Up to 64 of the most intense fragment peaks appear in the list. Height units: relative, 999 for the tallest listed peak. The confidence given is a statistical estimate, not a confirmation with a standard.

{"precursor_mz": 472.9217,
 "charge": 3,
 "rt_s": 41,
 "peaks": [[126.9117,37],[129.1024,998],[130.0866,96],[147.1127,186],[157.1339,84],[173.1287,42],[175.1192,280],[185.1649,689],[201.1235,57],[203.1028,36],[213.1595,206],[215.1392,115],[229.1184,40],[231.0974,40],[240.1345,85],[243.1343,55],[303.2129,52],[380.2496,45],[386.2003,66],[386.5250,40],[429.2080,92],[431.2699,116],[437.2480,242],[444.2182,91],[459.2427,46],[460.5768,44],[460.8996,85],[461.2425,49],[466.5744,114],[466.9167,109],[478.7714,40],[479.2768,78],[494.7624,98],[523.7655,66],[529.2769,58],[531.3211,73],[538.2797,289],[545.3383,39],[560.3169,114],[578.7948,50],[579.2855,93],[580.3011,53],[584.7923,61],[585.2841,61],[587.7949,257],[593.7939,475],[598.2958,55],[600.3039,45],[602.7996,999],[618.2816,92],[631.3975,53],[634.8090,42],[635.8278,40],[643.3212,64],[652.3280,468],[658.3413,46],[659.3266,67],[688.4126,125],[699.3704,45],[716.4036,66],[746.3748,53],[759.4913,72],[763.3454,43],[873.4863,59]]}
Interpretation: LVESDGQKEGAKR (near certain, 99%)
Formula: C58H101N19O22
Monoisotopic mass: 1415.7369 Da
Mass error: +4.5 ppm
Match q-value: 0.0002
Protein: Rootletin (CROCC, A0A2B4S4W2)
Position in protein: 1366-1378
Measured neutral mass: 1415.743 Da
Residues the ladder does not order: G6-Q7, G10-A11
Fragment assignments: 175.1192 -> y1 | 303.2129 -> y2 | 431.2699 -> y4 | 560.3169 -> y5 | 688.4126 -> y6 | 873.4863 -> y8 | 437.2480 -> y8^2 | 494.7624 -> y9^2 | 538.2797 -> y10^2 | 602.7996 -> y11^2 | 652.3280 -> y12^2 | 213.1595 -> b2 | 529.2769 -> y10-H2O^2 | 593.7939 -> y11-H2O^2 | 643.3212 -> y12-H2O^2 | 185.1649 -> a2 | 466.9167 -> precursor-H2O^3 | 201.1235 -> int VE-CO | 229.1184 -> int VE | 386.2003 -> int QKE | 429.2080 -> int DGQK

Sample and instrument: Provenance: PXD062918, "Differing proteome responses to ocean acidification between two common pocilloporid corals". The sample derives from Stylophora pistillata. The sample: material: whole body tissue; treatment: seawater pCO2 ~940 ppm; time: 62 days; medium: seawater at 28 C; method: Q Exactive HF, label-free. The proteins were cleaved with trypsin. Fragmentation technique: HCD.